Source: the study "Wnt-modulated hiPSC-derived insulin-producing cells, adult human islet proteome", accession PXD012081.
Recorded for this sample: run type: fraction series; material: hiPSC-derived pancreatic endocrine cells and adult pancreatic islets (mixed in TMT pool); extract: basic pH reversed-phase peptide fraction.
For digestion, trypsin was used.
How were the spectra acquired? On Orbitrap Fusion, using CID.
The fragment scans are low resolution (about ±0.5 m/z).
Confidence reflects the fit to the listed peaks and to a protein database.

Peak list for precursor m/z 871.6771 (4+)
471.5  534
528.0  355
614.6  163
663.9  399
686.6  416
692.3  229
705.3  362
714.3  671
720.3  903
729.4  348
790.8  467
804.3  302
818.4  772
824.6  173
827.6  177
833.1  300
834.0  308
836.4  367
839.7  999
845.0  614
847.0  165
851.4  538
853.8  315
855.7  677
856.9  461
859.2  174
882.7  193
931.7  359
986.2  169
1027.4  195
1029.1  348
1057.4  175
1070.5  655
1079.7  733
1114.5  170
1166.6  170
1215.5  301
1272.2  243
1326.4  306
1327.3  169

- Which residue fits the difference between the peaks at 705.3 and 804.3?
  Delta = 99.0; match: valine (V) (residue mass 99.1).

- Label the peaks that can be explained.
  720.3 → b15^3
1079.7 → b15^2
1070.5 → b15-H2O^2 or b24^3
471.5 → b6^2
790.8 → b17^3
686.6 → b14^3
663.9 → y11^2
705.3 → b4
931.7 → b20^3
528.0 → b7^2
1029.1 → b14^2
1326.4 → y11
804.3 → b5
1215.5 → y19^2
1272.2 → y20^2
692.3 → y6
1027.4 → b23^3
882.7 → b19^3
1114.5 → y9
1327.3 → y11 iso1
986.2 → y8

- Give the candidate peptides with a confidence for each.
  [TMT6plex]-SQEMVHLVNK[TMT6plex]ESSETPDQFM[Oxidation]TADETR
Est. probability: 99%

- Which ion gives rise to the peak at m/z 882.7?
  The ion observed at m/z 882.7 is b19^3. It represents the first 19 residues (SQEMVHLVNKESSETPDQF), charge 3+.